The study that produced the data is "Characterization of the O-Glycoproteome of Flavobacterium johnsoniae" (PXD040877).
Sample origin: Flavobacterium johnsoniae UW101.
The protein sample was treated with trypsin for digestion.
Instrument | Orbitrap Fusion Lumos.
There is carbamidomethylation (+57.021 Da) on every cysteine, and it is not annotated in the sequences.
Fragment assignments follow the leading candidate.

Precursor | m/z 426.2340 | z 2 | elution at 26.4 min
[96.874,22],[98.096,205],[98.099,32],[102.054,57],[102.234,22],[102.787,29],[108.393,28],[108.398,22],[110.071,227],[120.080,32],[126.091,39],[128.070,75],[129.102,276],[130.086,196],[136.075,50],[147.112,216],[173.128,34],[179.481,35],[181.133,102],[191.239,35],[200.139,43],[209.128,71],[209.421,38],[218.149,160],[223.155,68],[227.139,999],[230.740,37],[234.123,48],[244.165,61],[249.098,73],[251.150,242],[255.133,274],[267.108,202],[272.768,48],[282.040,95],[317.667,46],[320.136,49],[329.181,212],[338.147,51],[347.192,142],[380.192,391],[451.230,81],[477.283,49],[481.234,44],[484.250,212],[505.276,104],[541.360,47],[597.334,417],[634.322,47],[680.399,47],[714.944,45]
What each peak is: 147.112: y1, 218.149: y2, 347.192: y3, 484.250: y4, 597.334: y5, 255.133: b2, 505.276: b4, 634.322: b5, 129.102: y1-H2O, 130.086: y1-NH3, 200.139: y2-H2O, 329.181: y3-H2O, 128.070: a1, 227.139: a2, 477.283: a4, 223.155: internal LH-CO, 249.098: internal HE-H2O, 251.150: internal LH, 267.108: internal HE, 320.136: internal HEA-H2O, 338.147: internal HEA, 380.192: internal LHE, 451.230: internal LHEA, 102.054: imm E, 110.071: imm H
Peptide: (+26.02)-EVLHEAK, 85%; alternatively another sequence or form, 15%
Mods: an acetaldehyde adduct on the N-terminus | Observed mass: 850.453 Da | Order taken from the database: E1-V2